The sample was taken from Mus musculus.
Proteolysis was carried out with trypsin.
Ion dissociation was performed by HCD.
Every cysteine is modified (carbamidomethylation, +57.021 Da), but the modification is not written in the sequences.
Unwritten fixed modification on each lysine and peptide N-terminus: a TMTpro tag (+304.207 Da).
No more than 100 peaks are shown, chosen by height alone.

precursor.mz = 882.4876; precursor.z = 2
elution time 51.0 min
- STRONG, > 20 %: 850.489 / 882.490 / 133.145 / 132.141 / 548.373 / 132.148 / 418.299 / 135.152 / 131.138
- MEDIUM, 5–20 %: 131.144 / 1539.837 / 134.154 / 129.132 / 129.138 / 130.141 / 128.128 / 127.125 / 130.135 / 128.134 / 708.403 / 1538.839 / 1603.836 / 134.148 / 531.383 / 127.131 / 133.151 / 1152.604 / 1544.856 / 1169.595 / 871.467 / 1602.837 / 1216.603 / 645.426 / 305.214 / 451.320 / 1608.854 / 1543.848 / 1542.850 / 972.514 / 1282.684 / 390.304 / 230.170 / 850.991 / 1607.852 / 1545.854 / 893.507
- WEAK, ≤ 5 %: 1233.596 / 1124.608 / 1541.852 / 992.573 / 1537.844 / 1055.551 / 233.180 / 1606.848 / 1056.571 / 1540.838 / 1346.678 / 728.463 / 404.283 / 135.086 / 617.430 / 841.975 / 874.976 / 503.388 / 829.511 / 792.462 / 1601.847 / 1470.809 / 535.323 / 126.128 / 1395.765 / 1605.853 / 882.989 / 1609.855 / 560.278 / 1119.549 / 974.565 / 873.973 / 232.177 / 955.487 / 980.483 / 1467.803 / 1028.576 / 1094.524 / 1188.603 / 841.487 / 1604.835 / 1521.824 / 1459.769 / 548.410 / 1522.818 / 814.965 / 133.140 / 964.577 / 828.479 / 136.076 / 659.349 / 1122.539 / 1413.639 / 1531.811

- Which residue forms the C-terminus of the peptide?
  Lysine, i.e. K.

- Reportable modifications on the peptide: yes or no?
  Yep: oxidation on M4.

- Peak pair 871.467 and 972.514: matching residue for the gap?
  The residue mass of threonine (T) is 101.048, which matches the gap of 101.047.

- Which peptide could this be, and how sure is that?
    LINM(+15.99)TYCPK (confidence 99%)

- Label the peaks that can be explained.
  y1	451.320
y2	548.373
y3	708.403
y4	871.467
y5	972.514
y6	1119.549
y6++	560.278
y7	1233.596
y8	1346.678
b1	418.299
b2	531.383
b3	645.426
b4	792.462
b5	893.507
b6	1056.571
b7	1216.603
y5-NH3	955.487
y6-CH4SO	1055.551
y7-CH4SO	1169.595
y8-CH4SO	1282.684
b4-CH4SO	728.463
b5-CH4SO	829.511
b6-CH4SO	992.573
b7-CH4SO	1152.604
a1	390.304
a2	503.388
a3	617.430
a6	1028.576
a7	1188.603
prec-CH4SO++	850.489
prec-NH3++	873.973
prec++	882.490
imm. Y	136.076
intact tag	305.214
reporter	126.128
reporter	127.125
reporter	127.131
reporter	128.128
reporter	128.134
reporter	129.132
reporter	129.138
reporter	130.135
reporter	130.141
reporter	131.138
reporter	131.144
reporter	132.141
reporter	132.148
reporter	133.140
reporter	133.145
reporter	133.151
reporter	134.148
reporter	134.154
reporter	135.152
prec-CH4SO++ M+1	850.991
prec++ M+1	882.989

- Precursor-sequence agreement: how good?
  The calculated m/z equals 882.4876; accordingly, the error equals 0.0 ppm.

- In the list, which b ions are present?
  b1, b2, b3, b4, b5, b6 and b7.